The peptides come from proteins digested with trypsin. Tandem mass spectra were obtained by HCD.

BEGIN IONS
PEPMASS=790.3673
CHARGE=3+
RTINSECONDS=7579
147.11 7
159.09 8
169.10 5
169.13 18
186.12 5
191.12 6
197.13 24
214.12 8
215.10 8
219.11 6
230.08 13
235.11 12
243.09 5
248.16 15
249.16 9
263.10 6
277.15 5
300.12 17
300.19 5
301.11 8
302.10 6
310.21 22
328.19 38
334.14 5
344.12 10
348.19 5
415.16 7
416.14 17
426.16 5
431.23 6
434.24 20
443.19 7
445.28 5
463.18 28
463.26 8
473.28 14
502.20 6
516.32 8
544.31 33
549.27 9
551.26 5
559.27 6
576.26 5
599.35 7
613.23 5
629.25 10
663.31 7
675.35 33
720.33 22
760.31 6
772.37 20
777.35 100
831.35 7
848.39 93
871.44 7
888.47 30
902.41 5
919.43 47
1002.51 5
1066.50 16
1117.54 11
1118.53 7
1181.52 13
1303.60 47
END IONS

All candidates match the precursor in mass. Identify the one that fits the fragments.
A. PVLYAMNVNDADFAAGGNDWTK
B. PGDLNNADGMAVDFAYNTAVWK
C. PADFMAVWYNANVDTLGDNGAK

A, sequence PVLYAMNVNDADFAAGGNDWTK.

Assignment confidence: 0.99
Fragment assignments: 147.11 [y1+ +K], 248.16 [y2+ +T], 434.24 [y3+ +W], 549.27 [y4+ +D], 663.31 [y5+ +N], 720.33 [y6+ +G], 777.35 [y7+ +G], 848.39 [y8+ +A], 919.43 [y9+ +A], 1066.50 [y10+ +F], 1181.52 [y11+ +D], 197.13 [b2+ +PV], 310.21 [b3+ +L], 473.28 [b4+ +Y], 544.31 [b5+ +A], 675.35 [b6+ +M], 888.47 [b8+ +NV], 1002.51 [b9+ +N], 1117.54 [b10+ +D], 1303.60 [b12+ +AD], 902.41 [y9-NH3+], 772.37 [b7-NH3+], 871.44 [b8-NH3+], 169.13 [a2+], 445.28 [a4+], 516.32 [a5+], 186.12 [internal NV-CO], 191.12 [internal FA-CO], 214.12 [internal NV], 219.11 [internal FA], 230.08 [internal ND], 235.11 [internal YA], 249.16 [internal LY-CO], 263.10 [internal DF], 277.15 [internal LY], 301.11 [internal NDA], 302.10 [internal DAD], 334.14 [internal ADF], 344.12 [internal GGND], 348.19 [internal LYA], 416.14 [internal NDAD], 443.19 [internal NVND], 159.09 [imm W]